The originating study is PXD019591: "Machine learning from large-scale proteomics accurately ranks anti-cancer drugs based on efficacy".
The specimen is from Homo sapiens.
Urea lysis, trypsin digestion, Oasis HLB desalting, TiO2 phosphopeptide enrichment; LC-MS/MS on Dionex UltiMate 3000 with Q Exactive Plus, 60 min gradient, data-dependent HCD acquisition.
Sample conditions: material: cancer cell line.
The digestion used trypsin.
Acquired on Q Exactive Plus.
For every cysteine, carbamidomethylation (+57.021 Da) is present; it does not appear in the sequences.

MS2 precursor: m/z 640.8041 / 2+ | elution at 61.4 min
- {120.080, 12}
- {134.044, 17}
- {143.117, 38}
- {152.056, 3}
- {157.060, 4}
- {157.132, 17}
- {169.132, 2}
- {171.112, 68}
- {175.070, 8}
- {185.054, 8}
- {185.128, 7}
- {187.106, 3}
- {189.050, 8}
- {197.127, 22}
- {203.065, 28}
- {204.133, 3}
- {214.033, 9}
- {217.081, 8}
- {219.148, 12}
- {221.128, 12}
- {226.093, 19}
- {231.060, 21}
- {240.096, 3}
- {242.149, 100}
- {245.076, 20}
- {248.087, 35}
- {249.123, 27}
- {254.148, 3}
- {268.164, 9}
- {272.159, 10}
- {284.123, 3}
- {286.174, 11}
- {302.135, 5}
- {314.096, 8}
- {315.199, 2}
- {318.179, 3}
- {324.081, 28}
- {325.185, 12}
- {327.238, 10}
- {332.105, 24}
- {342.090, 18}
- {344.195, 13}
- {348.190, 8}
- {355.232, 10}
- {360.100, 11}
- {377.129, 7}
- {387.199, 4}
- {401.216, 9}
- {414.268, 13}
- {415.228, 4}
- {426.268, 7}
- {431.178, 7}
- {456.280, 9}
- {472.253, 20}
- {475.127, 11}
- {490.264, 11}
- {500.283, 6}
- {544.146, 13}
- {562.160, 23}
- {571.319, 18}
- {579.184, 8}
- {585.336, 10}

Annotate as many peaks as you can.
134.044 y_1 +D, 248.087 y_2 +N, 377.129 y_3 +E, 579.184 y_5 +SD, 171.112 b_2 +GL, 242.149 b_3 +A, 355.232 b_4 +I, 456.280 b_5 +T, 231.060 y_2-17, 360.100 y_3-17, 475.127 y_4-17, 562.160 y_5-17, 585.336 b_6-18, 143.117 a_2, 327.238 a_4, 157.132 LA-28 internal, 175.070 SD-28 internal, 185.054 SD-18 internal, 185.128 LA internal, 187.106 VS internal, 203.065 SD internal, 217.081 DE-28 internal, 221.128 TF-28 internal, 245.076 DE internal, 249.123 TF internal, 268.164 AIT-18 internal, 284.123 VSD-18 internal, 286.174 AIT internal, 302.135 VSD internal, 314.096 SDE-18 internal, 332.105 SDE internal, 348.190 TFV internal, 431.178 VSDE internal, 120.080 Imm-F

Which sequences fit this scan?
GLAITFVSDEND (99%)

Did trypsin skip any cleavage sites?
No.

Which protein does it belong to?
ATP-dependent RNA helicase DDX39A (DDX39A, O00148), residues 384 to 395; the same sequence is also encoded elsewhere (other genes: 1).